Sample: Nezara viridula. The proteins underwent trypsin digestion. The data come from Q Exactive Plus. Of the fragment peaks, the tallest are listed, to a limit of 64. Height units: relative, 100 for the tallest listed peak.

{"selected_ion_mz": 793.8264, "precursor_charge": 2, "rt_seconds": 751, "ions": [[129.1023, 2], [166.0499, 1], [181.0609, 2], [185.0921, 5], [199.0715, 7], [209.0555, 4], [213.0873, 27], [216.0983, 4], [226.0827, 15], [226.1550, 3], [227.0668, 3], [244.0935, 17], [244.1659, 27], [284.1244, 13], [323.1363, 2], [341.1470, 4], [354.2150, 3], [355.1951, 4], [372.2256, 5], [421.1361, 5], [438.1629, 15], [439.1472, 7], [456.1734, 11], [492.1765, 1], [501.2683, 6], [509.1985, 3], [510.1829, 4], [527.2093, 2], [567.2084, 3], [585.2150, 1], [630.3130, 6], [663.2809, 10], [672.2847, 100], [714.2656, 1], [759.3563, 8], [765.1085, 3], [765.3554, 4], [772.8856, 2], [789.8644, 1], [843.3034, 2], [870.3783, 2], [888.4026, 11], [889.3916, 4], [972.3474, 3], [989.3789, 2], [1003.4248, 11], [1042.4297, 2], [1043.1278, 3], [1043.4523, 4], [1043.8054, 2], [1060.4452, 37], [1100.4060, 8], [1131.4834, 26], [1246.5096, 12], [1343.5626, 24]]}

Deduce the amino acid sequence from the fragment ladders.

The 2+ precursor ion, m/z 793.8264, has neutral mass 1585.638 Da.

Series: y; read from: C-terminus; start: water plus a proton (19.018):
y2 244.1659: +225.1481 = possibly K + P (order not shown)
y3 372.2256: +128.0597 = Q
y4 501.2683: +129.0427 = E
y5 630.3130: +129.0447 = E
y6 759.3563: +129.0433 = E
y7 888.4026: +129.0463 = E
y8 1003.4248: +115.0222 = D
y9 1060.4452: +57.0204 = G
y10 1131.4834: +71.0382 = A
y11 1246.5096: +115.0262 = D
y12 1343.5626: +97.0530 = P
Interval from the last y ion to the full peptide (MH+): 243.08 = possibly D + Q, or E + N, or G + W (order not shown)

b series, N-terminal end first, starting from the mass of a proton (1.007):
b2 244.0935: +243.0862 = possibly D + Q, or E + N, or G + W (order not shown)
b3 341.1470: +97.0535 = P
b4 456.1734: +115.0264 = D
b5 527.2093: +71.0359 = A

From these steps alone: [243.0862]PDAGDEEEEQ[225.1481].

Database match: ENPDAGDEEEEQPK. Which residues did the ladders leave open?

EN accounts for the 243.0862 gap (calc. 243.086).
PK accounts for the 225.1481 gap (calc. 225.148).
Its calculated mass is 1585.638 Da, and the precursor gives 1585.638.

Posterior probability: 99%
Fragment matches:
ion	m/z
y1-H2O	129.1023
internal PD-CO	185.0921
internal PD	213.0873
a2	216.0983
b2-H2O	226.0827
y2-H2O	226.1550
b2-NH3	227.0668
b2	244.0935
y2	244.1659
internal PDA	284.1244
b3-H2O	323.1363
b3	341.1470
y3-H2O	354.2150
y3-NH3	355.1951
y3	372.2256
b4-H2O	438.1629
b4-NH3	439.1472
b4	456.1734
y4	501.2683
b5-H2O	509.1985
b5-NH3	510.1829
b5	527.2093
b6-NH3	567.2084
internal PDAGDE	585.2150
y5	630.3130
y12-H2O(2+)	663.2809
y12(2+)	672.2847
y6	759.3563
y7-H2O	870.3783
y7	888.4026
y8	1003.4248
y9-H2O	1042.4297
y9	1060.4452
y10	1131.4834
y11	1246.5096
y12	1343.5626